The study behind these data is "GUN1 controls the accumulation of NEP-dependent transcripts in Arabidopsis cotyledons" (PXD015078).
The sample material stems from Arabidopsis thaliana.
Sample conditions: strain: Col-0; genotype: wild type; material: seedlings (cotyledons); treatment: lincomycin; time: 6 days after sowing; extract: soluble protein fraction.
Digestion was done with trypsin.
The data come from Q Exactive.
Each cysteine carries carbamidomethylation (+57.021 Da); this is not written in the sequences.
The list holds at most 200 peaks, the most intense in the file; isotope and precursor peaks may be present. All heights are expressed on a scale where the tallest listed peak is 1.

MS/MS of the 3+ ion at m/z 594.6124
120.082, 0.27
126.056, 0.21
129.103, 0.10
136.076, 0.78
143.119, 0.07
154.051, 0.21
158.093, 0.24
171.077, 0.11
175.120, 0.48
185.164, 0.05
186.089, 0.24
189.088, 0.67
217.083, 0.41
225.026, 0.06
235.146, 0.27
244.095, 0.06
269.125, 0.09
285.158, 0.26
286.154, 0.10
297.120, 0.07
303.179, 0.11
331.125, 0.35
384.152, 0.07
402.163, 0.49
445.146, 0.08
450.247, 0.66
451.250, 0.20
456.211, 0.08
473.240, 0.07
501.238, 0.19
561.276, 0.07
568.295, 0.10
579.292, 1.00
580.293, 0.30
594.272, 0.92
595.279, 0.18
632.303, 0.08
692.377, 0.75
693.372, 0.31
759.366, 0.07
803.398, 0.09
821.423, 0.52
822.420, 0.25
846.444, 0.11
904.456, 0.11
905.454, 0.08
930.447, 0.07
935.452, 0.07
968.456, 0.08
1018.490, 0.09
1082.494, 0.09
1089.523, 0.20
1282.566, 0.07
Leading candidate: SENAVQANM[Oxidation]ELEFQR
Chance of being right: 99%
Alternatives: none
Modifications: oxidation on M9 | Calculated monoisotopic mass: 1780.8050 Da | Precursor error: +5.8 ppm | Share of listed intensity explained: 65% | Bonds covered: 12 of 14 | Precursor neutral mass: 1780.815 Da
Explained peaks:
imm. F 120.08
y_1-NH3+ 158.09
y_1+ 175.12
int(NA) 186.09
a_2+ 189.09
b_2+ 217.08
int(EN) 244.10
int(NAV) 285.16
y_2-NH3+ 286.15
y_2+ 303.18
b_3+ 331.13
b_4-H2O+ 384.15
b_4+ 402.16
y_3+ 450.25
y_3+ 13C 451.25
a_5+ 473.24
b_5+ 501.24
y_4-H2O+ 561.28
y_4+ 579.29
y_4+ 13C 580.29
y_10-H2O++ 632.30
y_5+ 692.38
y_6+ 821.42
y_6+ 13C 822.42
y_7-CH4SO+ 904.46
y_7-CH4SO+ 13C 905.45
y_7+ 968.46
y_8+ 1082.49